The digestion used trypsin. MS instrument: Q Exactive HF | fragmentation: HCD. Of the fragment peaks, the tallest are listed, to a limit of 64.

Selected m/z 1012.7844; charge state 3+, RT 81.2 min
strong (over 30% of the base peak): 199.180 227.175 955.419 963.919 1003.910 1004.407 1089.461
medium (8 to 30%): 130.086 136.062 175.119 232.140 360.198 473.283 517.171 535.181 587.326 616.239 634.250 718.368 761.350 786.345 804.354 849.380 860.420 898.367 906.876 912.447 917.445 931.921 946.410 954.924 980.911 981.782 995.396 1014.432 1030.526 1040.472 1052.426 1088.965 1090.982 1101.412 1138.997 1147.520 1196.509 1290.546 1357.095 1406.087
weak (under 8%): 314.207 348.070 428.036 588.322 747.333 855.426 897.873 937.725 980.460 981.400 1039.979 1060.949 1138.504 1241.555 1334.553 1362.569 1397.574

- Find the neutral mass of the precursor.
  First m/z − 1.00728, then × 3: 3035.331 Da.

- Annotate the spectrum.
  a2 199.180, b2 227.175, y19^2+ 1003.910, y19-H3PO4^2+ 954.924, y9 912.447, y4 360.198, y22^2+ M+1 1138.997, y6 587.326, y5 473.283, y7 718.368, b8 761.350, b10 917.445, y19-NH3^2+ 995.396, y1 175.119, y2 232.140, b11 1030.526, y21^2+ 1088.965, b9 860.420, b3 314.207, y21-H3PO4^2+ 1039.979, y8 855.426, y22^2+ 1138.504, y17^2+ 897.873

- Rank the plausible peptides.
  LISGSGMDVGLPDGQMGNS[Phospho]EVGHMNLGAGR
Chance of being right: 0.99

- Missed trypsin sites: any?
  Count: 0.